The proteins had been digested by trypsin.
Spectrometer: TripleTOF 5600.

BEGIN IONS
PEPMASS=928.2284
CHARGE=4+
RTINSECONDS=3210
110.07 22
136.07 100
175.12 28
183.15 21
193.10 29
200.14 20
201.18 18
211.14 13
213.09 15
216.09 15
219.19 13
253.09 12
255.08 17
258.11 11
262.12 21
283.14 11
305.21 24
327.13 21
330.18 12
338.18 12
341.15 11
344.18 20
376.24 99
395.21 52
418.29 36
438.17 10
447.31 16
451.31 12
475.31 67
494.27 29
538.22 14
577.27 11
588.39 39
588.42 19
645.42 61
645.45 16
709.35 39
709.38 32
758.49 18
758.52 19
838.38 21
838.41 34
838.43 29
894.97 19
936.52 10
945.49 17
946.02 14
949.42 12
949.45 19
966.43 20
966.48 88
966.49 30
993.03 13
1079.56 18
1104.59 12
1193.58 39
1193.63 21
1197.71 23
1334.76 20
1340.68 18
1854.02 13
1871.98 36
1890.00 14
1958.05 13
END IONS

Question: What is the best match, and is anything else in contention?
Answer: [+304.2054]-AVLGIGGPLDHPDQNTLFGYFNIQESQVGYR, 99%

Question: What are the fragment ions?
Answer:
136.07: imm(Y)
376.24: b1
966.48: y8
475.31: b2
645.42: b4
395.21: y3
588.39: b3
1193.58: y10
1871.98: b16-18
838.41: y7
494.27: y4
175.12: y1
1197.71: b10
110.07: imm(H)
183.15: int(PL-28)
262.12: int(FN)
1334.76: b11
758.52: b5
949.45: y8-17
894.97: b15^2+
1340.68: y11
1079.56: y9
213.09: int(PD)
1890.00: b16
211.14: int(PL)
993.03: b17-18^2+
338.18: y2
341.15: int(PDQ)
258.11: int(QE)
936.52: b16-18^2+

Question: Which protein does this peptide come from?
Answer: Uncharacterized protein (Ahy_A05g023778, A0A445D4D6), residues 140 to 170.

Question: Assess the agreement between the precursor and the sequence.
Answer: Theoretical m/z = 928.2284, thus error = 0.0 ppm.

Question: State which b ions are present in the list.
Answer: b1, b2, b3, b4, b5, b10, b11, b15 and b16.